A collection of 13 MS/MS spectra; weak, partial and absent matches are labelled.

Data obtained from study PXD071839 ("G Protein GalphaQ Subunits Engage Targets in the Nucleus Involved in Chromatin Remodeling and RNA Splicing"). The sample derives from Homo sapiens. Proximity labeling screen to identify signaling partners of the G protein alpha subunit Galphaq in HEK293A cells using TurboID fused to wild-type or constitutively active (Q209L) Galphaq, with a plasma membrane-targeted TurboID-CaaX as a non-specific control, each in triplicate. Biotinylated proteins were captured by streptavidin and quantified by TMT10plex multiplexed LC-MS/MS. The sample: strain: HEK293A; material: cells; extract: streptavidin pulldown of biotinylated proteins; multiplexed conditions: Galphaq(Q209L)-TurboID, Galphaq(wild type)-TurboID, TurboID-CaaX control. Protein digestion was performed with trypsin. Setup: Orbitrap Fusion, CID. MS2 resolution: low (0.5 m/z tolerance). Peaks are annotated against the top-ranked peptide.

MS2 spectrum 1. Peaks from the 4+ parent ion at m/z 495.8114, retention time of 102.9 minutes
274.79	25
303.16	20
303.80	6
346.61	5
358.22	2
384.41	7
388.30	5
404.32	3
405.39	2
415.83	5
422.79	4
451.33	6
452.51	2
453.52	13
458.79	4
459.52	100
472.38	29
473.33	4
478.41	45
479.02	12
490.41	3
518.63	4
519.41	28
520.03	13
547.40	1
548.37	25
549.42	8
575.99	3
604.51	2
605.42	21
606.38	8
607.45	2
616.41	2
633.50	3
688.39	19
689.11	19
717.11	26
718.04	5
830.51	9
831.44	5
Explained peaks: 451.33: y1+; 548.37: y2+; 274.79: y2++; 605.42: y3+; 303.16: y3++; 519.41: y4++; 575.99: y5++; 633.50: y6++; 404.32: b1+; 616.41: b3+; 830.51: b5+; 415.83: b5++; 472.38: b6++; 688.39: b7++; 717.11: b8++; 452.51: y1+ iso1; 549.42: y2+ iso1; 606.38: y3+ iso1; 831.44: b5+ iso1
Best candidate: (+304.21)-VPDVDIK(+304.21)GPK(+304.21) - 0.99
Backbone bonds with an ion: 8 of 9 | Taxon: Homo sapiens

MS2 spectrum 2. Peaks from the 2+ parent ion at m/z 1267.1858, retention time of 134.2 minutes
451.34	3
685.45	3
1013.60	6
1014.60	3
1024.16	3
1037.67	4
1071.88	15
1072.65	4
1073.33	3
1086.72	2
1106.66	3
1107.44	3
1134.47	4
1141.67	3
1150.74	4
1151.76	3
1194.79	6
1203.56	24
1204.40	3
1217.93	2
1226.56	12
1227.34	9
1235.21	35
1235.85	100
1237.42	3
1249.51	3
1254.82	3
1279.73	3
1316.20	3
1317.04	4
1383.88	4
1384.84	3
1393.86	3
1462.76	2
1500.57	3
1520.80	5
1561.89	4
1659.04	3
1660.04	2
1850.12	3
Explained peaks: 451.34: y1+; 685.45: y3+; 1013.60: y6+; 1141.67: y7+; 1254.82: y8+; 1383.88: y9+; 1037.67: b6+; 1150.74: b7+; 1279.73: b8+; 1520.80: b10+; 1014.60: y6+ iso1; 1151.76: b7+ iso1; 1384.84: y9+ iso1
Best candidate: (+304.21)-TM(+15.99)QNLEIELQSQLSM(+15.99)K(+304.21) - 0.90
Backbone bonds with an ion: 7 of 15 | Taxon: Homo sapiens

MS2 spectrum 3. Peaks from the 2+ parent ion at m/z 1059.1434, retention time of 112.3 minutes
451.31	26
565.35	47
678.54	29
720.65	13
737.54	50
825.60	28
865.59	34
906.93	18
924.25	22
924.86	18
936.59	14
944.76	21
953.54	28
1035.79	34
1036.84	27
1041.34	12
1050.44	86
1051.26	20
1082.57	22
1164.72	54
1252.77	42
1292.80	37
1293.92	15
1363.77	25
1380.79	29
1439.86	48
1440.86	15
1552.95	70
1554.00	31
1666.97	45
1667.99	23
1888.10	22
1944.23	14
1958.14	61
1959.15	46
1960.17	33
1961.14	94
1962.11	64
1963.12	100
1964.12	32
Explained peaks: 451.31: y1+; 565.35: y2+; 678.54: y3+; 825.60: y4+; 953.54: y5+; 1082.57: y6+; 1252.77: y8+; 1380.79: y9+; 737.54: b1+; 865.59: b2+; 1035.79: b4+; 1164.72: b5+; 1292.80: b6+; 1439.86: b7+; 720.65: b7++; 1552.95: b8+; 1666.97: b9+; 936.59: y5-NH3+; 1363.77: y9-NH3+; 1050.44: precursor-H2O++; 1036.84: b4+ iso1; 1293.92: b6+ iso1; 1440.86: b7+ iso1; 1554.00: b8+ iso1; 1667.99: b9+ iso1
Best candidate: (+304.21)-K(+304.21)QGLEQFINK(+304.21) - 0.99
Backbone bonds with an ion: 8 of 9 | Taxon: Homo sapiens

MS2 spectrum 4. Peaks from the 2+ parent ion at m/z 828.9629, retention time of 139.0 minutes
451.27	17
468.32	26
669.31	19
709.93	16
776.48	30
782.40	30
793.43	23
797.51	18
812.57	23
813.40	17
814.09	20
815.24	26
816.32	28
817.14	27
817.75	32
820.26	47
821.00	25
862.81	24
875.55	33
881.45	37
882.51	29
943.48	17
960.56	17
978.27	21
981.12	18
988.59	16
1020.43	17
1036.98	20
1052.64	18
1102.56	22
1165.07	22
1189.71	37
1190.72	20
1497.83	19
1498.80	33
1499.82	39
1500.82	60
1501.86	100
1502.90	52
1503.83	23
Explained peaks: 776.48: y7+; 875.55: y8+; 988.59: y9+; 1102.56: y10+; 1189.71: y11+; 468.32: b1+; 669.31: b3+; 782.40: b4+; 881.45: b5+; 820.26: precursor-H2O++; 1190.72: y11+ iso1
Best candidate: (+304.21)-YSNLVQSVLSSR - 0.90
Backbone bonds with an ion: 5 of 11 | Taxon: Homo sapiens

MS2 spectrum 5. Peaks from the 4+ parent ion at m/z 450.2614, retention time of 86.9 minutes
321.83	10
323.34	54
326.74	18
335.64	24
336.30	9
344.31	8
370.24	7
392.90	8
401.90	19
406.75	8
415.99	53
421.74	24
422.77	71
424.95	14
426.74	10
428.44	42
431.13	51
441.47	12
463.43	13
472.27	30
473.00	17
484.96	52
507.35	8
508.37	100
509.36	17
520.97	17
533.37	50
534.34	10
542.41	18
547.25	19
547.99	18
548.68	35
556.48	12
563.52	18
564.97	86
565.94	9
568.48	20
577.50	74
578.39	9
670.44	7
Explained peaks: 508.37: y2+; 428.44: y5++; 484.96: y6++; 564.97: y7++; 422.77: y8+++; 533.37: b2+; 670.44: b3+; 415.99: b4++; 472.27: b5++; 520.97: b6++; 577.50: b7++; 431.13: b8+++; 463.43: b5-H2O++; 568.48: b7-H2O++; 509.36: y2+ iso1; 534.34: b2+ iso1
Best candidate: (+304.21)-LDHC(+57.02)LPLHGK(+304.21) - 0.99
Backbone bonds with an ion: 7 of 9 | Taxon: Homo sapiens

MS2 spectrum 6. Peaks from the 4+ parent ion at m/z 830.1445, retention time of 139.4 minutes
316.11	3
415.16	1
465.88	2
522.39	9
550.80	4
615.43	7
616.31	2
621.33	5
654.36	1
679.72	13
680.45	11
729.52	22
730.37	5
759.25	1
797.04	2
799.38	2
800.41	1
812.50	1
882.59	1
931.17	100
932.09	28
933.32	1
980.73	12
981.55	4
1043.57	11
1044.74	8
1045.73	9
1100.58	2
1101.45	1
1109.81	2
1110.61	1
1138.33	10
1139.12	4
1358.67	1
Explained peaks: 931.17: y15++; 621.33: y15+++; 980.73: y16++; 1138.33: y19++; 797.04: y20+++; 799.38: b4+; 1043.57: b6+; 522.39: b6++; 1100.58: b7+; 550.80: b7++; 1358.67: b9+; 679.72: b9++; 729.52: b10++; 800.41: b4+ iso1; 1044.74: b6+ iso1; 1101.45: b7+ iso1
Best candidate: (+304.21)-SYEDMIGEEVPSDQYYWAPLAQHER - 0.90
Backbone bonds with an ion: 6 of 24 | Taxon: Homo sapiens

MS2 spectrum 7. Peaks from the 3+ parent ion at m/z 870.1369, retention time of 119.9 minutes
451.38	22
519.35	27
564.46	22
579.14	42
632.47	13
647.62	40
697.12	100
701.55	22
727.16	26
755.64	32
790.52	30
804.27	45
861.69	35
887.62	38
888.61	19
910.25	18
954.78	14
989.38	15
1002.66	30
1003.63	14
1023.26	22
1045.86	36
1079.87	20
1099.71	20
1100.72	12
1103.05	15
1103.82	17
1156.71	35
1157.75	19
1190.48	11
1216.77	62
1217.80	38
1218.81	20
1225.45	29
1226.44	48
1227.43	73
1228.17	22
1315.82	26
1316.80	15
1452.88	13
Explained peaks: 451.38: y1+; 564.46: y2+; 701.55: y3+; 1099.71: y6+; 1156.71: y7+; 579.14: y7++; 647.62: y8++; 697.12: y9++; 910.25: y13++; 989.38: y15++; 1045.86: y16++; 1103.05: y17++; 519.35: b2+; 632.47: b3+; 790.52: b5+; 1216.77: b9+; 1315.82: b10+; 1452.88: b11+; 727.16: b11++; 755.64: b12++; 954.78: b15++; 1023.26: b16++; 1079.87: b17++; 804.27: y11++ or b13++; 861.69: y12++ or b14++; 887.62: y4+ or b6+; 1002.66: y5+ or b7+; 1100.72: y6+ iso1; 1157.75: y7+ iso1; 1217.80: b9+ iso1; 1316.80: b10+ iso1
Best candidate: (+304.21)-VDISAPDVDVHGPDWHLK(+304.21) - 0.99
Backbone bonds with an ion: 11 of 17 | Taxon: Homo sapiens

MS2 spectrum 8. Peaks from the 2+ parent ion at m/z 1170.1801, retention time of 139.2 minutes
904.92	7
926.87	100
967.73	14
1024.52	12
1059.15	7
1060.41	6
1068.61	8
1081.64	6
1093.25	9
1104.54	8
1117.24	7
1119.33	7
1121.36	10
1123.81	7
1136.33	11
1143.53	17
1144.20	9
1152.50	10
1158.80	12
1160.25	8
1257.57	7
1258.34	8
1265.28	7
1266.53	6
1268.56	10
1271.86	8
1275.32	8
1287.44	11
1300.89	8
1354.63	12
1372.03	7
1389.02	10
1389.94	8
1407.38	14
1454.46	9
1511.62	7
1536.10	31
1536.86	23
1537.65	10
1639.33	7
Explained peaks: 1068.61: y6+; 1158.80: b7+; 1271.86: b8+
Best candidate: (+304.21)-LQQENLQIFTQLQK(+304.21) - 0.60 / something unlisted - 0.40

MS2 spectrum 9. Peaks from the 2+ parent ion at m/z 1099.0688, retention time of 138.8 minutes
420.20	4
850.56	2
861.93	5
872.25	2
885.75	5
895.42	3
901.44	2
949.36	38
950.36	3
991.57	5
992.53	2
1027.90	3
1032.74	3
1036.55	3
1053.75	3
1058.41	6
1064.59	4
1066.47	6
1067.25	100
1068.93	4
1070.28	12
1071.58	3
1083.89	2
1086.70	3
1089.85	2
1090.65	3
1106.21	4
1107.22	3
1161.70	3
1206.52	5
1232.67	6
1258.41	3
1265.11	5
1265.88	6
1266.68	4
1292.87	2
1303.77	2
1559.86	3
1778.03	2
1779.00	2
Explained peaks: 991.57: y8+; 1161.70: y10+; 1232.67: y11+; 1303.77: y12+; 1559.86: y15+; 1778.03: y17+; 420.20: b1+; 1036.55: b8+; 1206.52: b10+; 992.53: y8+ iso1; 1779.00: y17+ iso1
Best candidate: (+304.21)-DM(+15.99)AGAQAAAVALNEEFLR - 0.90
Backbone bonds with an ion: 6 of 17 | Taxon: Homo sapiens

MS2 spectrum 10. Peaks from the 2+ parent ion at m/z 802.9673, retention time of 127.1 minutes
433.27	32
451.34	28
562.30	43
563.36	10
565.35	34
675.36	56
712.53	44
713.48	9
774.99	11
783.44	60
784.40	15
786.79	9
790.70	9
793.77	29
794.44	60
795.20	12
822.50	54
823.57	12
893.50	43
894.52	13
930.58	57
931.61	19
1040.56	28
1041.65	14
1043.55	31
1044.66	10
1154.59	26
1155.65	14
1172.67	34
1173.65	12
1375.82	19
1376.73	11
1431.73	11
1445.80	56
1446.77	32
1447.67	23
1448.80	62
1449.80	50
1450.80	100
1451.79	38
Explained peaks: 451.34: y1+; 565.35: y2+; 712.53: y3+; 783.44: y4+; 930.58: y5+; 1043.55: y6+; 1172.67: y7+; 433.27: b1+; 562.30: b2+; 675.36: b3+; 822.50: b4+; 893.50: b5+; 1040.56: b6+; 1154.59: b7+; 793.77: precursor-H2O++; 563.36: b2+ iso1; 713.48: y3+ iso1; 784.40: y4+ iso1; 823.57: b4+ iso1; 894.52: b5+ iso1; 931.61: y5+ iso1; 1041.65: b6+ iso1; 1044.66: y6+ iso1; 1173.65: y7+ iso1
Best candidate: (+304.21)-QELFAFNK(+304.21) - 0.99
Backbone bonds with an ion: 7 of 7 | Taxon: Homo sapiens

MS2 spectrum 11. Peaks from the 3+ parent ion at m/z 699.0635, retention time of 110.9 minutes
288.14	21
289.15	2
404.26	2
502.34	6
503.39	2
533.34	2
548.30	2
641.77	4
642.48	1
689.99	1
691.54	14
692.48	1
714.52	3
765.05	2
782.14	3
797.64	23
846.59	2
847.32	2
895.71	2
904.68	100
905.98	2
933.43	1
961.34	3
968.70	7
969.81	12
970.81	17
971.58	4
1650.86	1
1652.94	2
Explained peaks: 288.14: y2+; 502.34: y4+; 714.52: y6+; 782.14: y11++; 846.59: y12++; 404.26: b1+; 533.34: b2+; 641.77: b6++; 691.54: b7++; 797.64: b9++; 847.32: b10++; 904.68: b11++; 961.34: b12++; 503.39: y4+ iso1
Best candidate: (+304.21)-VEGEMK(+304.21)VPDVDIR - 0.99
Backbone bonds with an ion: 8 of 12 | Taxon: Homo sapiens

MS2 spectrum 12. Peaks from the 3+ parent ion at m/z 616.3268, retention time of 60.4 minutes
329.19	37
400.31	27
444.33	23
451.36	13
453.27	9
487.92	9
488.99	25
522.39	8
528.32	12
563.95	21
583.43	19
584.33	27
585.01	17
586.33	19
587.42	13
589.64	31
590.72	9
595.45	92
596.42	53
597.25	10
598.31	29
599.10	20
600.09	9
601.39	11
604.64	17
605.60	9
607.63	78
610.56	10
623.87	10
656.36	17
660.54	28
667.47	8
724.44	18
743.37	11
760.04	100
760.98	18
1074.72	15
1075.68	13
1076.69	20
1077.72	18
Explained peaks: 329.19: y3+; 400.31: y4+; 528.32: y5+; 656.36: y7+; 743.37: y8+; 660.54: b11++; 724.44: b12++; 760.04: b13++; 601.39: b3-NH3+; 610.56: precursor-H2O+++
Best candidate: (+304.21)-QQGTSVAQSGAQAPGR - 0.90
Backbone bonds with an ion: 5 of 15 | Taxon: Homo sapiens

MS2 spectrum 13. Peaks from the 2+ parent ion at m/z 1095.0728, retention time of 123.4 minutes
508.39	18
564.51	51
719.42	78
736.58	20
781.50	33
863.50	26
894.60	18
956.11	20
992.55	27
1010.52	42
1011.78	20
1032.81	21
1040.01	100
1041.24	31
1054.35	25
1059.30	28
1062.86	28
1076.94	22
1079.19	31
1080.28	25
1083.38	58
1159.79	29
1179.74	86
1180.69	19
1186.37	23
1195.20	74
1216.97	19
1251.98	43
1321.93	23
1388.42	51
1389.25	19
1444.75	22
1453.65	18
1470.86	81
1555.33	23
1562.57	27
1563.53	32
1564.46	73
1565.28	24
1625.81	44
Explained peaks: 564.51: y2+; 736.58: y4+; 1179.74: y8+; 1470.86: y11+; 719.42: b4+; 863.50: b6+; 1010.52: b7+; 1453.65: b11+; 1625.81: b13+; 992.55: b7-H2O+; 1180.69: y8+ iso1
Best candidate: (+304.21)-VEADGSFPSMQGDLK(+304.21) - 0.90
Backbone bonds with an ion: 5 of 14 | Taxon: Homo sapiens